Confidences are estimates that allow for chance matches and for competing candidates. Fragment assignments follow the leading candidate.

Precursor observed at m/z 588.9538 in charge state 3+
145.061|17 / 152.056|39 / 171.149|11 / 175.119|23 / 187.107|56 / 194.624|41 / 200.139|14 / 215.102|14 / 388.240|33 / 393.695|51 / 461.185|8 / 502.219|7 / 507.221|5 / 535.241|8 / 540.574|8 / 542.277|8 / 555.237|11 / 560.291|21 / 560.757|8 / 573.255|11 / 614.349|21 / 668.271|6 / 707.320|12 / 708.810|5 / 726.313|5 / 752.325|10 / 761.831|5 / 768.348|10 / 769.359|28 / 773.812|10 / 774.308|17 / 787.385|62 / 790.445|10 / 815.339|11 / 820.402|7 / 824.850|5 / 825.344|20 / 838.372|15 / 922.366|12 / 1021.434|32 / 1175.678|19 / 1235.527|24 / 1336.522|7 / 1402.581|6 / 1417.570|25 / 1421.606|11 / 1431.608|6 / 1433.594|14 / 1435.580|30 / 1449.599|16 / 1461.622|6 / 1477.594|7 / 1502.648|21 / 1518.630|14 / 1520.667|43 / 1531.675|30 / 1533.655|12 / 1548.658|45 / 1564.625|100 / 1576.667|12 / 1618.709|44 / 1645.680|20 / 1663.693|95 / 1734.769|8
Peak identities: y7 (707.320) | y8 +L (820.402) | b15 (1618.709) | y2-H2O (200.139) | b7-NH3 (815.339)
Candidates:
- NSQQC(+57.02)TLILTEGDSAK (confidence 0.60)
Measured neutral mass: 1763.840 Da

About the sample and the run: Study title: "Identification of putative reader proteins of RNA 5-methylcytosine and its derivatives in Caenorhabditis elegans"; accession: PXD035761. Organism: Caenorhabditis elegans. Whole-worm lysate pulldown with biotinylated modified RNA baits; TCEP reduction, iodoacetamide alkylation, Lys-C/trypsin digestion, C18 desalting; nano RP-LC (50 cm EASY-Spray C18, 4 h gradient) on Q Exactive, DDA top-15 HCD; MaxQuant, iBAQ. Recorded for this sample: material: whole worm lysate, RNA bait pulldown; time: gravid adult; medium: NGM plates with E. coli HB101. Digestion protease: trypsin. Instrument for these spectra: Q Exactive. Fragment peaks have been charge-reduced to 1+ wherever their charge could be determined.